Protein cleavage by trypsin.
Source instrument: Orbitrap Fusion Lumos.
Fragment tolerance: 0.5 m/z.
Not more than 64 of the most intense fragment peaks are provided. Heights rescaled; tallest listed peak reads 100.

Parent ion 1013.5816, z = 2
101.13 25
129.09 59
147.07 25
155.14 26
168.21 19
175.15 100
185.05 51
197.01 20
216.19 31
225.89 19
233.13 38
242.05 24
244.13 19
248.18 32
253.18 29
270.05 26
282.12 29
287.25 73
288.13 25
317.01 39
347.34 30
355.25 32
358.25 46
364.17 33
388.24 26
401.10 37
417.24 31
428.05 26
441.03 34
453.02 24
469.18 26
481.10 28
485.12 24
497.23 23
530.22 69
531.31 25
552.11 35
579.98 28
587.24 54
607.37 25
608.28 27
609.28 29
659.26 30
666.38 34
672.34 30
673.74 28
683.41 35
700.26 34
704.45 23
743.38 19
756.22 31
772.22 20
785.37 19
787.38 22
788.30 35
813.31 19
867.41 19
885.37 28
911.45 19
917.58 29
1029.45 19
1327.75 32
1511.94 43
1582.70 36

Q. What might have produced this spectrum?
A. KTSQAALLALLEQELIER (prob. 99%)

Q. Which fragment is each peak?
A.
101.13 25 a1
129.09 59 ?
147.07 25 ?
155.14 26 ?
168.21 19 ?
175.15 100 y1
185.05 51 ?
197.01 20 ?
216.19 31 ?
225.89 19 ?
233.13 38 ?
242.05 24 ?
244.13 19 ?
248.18 32 ?
253.18 29 ?
270.05 26 ?
282.12 29 ?
287.25 73 ?
288.13 25 ?
317.01 39 b3
347.34 30 ?
355.25 32 ?
358.25 46 ?
364.17 33 ?
388.24 26 ?
401.10 37 ?
417.24 31 y3
428.05 26 b4-NH3
441.03 34 ?
453.02 24 ?
469.18 26 ?
481.10 28 ?
485.12 24 ?
497.23 23 ?
530.22 69 y4
531.31 25 y4 isotope
552.11 35 ?
579.98 28 ?
587.24 54 b6
607.37 25 y10 2+
608.28 27 ?
609.28 29 ?
659.26 30 y5
666.38 34 ?
672.34 30 a7
673.74 28 ?
683.41 35 b7-NH3
700.26 34 b7
704.45 23 ?
743.38 19 ?
756.22 31 y13 2+
772.22 20 ?
785.37 19 a8
787.38 22 y6
788.30 35 ?
813.31 19 b8
867.41 19 b9-NH3
885.37 28 ?
911.45 19 ?
917.58 29 ?
1029.45 19 y8
1327.75 32 ?
1511.94 43 ?
1582.70 36 ?

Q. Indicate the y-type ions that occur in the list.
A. y1, y3, y4, y5, y6, y8, y10 and y13.